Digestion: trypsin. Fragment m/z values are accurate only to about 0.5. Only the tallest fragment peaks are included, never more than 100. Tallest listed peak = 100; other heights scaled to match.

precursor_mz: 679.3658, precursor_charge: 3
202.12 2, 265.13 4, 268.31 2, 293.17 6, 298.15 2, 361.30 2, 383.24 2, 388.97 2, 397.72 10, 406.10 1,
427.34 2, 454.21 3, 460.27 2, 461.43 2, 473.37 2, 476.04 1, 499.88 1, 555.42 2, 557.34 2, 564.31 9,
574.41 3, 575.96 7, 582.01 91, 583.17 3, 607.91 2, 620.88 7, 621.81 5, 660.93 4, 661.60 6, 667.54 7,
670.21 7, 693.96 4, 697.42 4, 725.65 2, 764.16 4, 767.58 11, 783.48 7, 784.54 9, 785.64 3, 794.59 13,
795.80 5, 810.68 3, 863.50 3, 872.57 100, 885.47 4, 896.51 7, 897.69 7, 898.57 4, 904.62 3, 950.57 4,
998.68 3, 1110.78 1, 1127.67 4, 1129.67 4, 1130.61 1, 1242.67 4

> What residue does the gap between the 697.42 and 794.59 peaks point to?
They sit 97.17 apart, and that matches proline (P) (residue mass 97.05).

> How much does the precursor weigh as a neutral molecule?
2035.076 Da = 3 × (m/z − 1.00728).

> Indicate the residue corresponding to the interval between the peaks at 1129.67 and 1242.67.
Spacing 113.00 -> leucine or isoleucine (L/I), residue mass 113.08.

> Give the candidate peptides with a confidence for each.
YEPLFDK(+8.01)VELPNGVELR(+10.01) (secure)

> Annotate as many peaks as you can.
265.13 a2, 293.17 b2, 397.72 y7²⁺, 454.21 y8²⁺, 582.01 y15³⁺, 693.96 y12²⁺, 697.42 y6, 767.58 y13²⁺, 794.59 y7, 872.57 y15²⁺, 1129.67 b9, 1130.61 b9+i, 1242.67 b10